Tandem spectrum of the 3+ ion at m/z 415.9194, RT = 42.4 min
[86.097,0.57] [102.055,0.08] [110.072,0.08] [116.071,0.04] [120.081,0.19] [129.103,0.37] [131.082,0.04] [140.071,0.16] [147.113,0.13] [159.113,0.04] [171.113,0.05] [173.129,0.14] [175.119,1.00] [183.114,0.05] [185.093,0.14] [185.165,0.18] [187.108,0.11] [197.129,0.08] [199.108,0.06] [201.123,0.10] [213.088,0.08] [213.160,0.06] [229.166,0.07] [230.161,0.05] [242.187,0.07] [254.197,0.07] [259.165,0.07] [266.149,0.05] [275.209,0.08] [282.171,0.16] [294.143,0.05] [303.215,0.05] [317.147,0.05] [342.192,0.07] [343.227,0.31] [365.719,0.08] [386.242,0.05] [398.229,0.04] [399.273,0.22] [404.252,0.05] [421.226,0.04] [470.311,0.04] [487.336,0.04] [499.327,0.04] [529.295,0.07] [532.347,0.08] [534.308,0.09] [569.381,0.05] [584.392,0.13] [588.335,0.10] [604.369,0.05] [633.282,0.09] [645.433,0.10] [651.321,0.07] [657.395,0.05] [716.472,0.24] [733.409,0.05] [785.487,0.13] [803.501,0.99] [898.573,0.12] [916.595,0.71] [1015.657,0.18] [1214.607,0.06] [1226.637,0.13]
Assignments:
147.113 → y1 +K
275.209 → y2 +K
404.252 → y3 +E
532.347 → y4 +K
645.433 → y5 +L
716.472 → y6 +A
803.501 → y7 +S
916.595 → y8 +L
1015.657 → y9 +V
129.103 → y1-H2O
386.242 → y3-H2O
785.487 → y7-H2O
898.573 → y8-H2O
499.327 → y9-H2O++
213.088 → b2-H2O
102.055 → a1
173.129 → internal-TV-CO
183.114 → internal-TV-H2O
185.165 → internal-VL-CO
201.123 → internal-TV
213.160 → internal-VL
242.187 → internal-LK
86.097 → immonium L/I
Match: ETVLSALKEKK
Probability correct: 0.99
Modified residues: none; Bonds covered: 9 of 10; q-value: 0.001; Measured neutral mass: 1244.736 Da

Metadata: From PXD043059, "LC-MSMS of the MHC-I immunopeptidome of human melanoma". Taxon: Homo sapiens. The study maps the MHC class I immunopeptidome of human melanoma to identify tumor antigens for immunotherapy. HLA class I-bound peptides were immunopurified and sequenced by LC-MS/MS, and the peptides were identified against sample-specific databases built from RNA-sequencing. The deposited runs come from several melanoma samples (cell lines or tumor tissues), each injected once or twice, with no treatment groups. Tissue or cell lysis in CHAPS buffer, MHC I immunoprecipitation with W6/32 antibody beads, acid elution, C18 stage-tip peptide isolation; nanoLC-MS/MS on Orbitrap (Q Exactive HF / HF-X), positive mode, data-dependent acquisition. Experimental condition: extract: MHC class I immunoprecipitated peptides. No protease was added before measurement.